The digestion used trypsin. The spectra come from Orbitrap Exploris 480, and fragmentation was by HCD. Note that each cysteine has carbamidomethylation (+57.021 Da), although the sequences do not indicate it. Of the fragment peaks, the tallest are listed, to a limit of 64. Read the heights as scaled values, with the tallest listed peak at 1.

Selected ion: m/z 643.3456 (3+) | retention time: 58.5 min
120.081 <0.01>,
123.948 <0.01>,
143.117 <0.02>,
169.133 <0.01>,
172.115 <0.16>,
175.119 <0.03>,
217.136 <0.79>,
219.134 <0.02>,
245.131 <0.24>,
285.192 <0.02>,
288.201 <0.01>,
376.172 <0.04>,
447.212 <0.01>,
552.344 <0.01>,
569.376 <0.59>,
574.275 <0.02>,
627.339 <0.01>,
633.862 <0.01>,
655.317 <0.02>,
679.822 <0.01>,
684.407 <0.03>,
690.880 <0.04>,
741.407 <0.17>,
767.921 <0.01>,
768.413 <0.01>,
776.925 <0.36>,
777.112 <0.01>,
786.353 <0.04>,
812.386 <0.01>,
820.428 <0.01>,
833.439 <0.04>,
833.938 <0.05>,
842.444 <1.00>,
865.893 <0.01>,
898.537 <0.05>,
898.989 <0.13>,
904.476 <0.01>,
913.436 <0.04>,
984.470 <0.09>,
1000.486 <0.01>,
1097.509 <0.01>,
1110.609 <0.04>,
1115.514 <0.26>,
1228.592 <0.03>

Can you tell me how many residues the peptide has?
Length: 17 residues.

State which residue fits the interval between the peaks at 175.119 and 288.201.
The difference is 113.082, which corresponds to leucine or isoleucine (L/I), residue mass 113.084.

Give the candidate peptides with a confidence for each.
#1 MIMATNRPDTLDPALLR	very likely, 90%

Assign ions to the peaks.
175.119	y1
217.136	a2
245.131	b2
285.192	y5^2+
288.201	y2
376.172	b3
447.212	b4
552.344	y5-NH3
569.376	y5
633.862	y11^2+
684.407	y6
690.880	y12^2+
741.407	y13^2+
767.921	y14-H2O^2+
768.413	y14-NH3^2+
776.925	y14^2+
833.439	y15-H2O^2+
833.938	y15-NH3^2+
842.444	y15^2+
898.537	y8
898.989	y16^2+
1110.609	y10

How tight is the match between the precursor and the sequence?
The computed m/z is 643.3413; the error is therefore +6.8 ppm.

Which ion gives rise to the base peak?
It is y15^2+ at m/z 842.444: the last 15 residues (MATNRPDTLDPALLR), charge 2+.

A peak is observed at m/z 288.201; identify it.
m/z 288.201 is identified as y2, representing the last 2 residues (LR), charge 1+.

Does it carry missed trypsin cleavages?
No missed sites.